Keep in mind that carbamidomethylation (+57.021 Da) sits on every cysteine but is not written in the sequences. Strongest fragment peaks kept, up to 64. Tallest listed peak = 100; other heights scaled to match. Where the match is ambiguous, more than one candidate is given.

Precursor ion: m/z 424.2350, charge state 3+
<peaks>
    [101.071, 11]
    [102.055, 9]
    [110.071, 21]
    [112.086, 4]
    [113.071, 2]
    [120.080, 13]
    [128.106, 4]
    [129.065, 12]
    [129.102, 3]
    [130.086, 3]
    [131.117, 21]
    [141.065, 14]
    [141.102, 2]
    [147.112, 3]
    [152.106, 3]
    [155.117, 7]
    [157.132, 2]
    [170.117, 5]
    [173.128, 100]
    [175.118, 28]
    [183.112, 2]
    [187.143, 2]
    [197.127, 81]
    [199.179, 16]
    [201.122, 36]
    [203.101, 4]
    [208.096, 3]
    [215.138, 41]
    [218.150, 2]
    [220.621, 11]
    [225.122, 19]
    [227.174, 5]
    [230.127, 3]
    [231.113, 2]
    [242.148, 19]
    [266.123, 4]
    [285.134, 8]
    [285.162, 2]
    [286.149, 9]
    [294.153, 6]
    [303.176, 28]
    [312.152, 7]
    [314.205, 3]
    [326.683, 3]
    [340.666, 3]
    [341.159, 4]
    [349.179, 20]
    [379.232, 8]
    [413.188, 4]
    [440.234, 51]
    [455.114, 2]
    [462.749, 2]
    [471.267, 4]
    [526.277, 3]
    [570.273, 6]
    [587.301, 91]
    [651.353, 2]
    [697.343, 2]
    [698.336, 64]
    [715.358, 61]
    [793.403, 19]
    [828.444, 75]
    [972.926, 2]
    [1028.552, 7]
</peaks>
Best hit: ELSLLQFHQR
Reliability: 99%
Other possibilities: none found
Modifications: none; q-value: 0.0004; Order not shown by the fragments: E1-L2
Assigned peaks: {"y1": 175.118, "y2": 303.176, "y3": 440.234, "y3^2": 220.621, "y4": 587.301, "y4^2": 294.153, "y5": 715.358, "y6": 828.444, "y7^2": 471.267, "y8": 1028.552, "y2-NH3": 286.149, "y4-NH3": 570.273, "y5-NH3": 698.336, "y7-NH3^2": 462.749, "b2-H2O": 225.122, "b3-H2O": 312.152, "a1": 102.055, "a2": 215.138, "internal LS-CO": 173.128, "internal LS-H2O": 183.112, "internal LL-CO": 199.179, "internal LS": 201.122, "internal LL": 227.174, "internal LQ": 242.148, "internal HQ": 266.123, "internal FH": 285.134, "internal LSL": 314.205, "internal QFH": 413.188, "internal LQFH": 526.277, "imm Q": 101.071, "imm H": 110.071, "imm R-NH3": 112.086, "imm F": 120.080}

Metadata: Proteins were cut into peptides with trypsin. Recorded on Q Exactive. These are deconvoluted peaks, so an ion of higher charge, the precursor included, can appear at its 1+ m/z.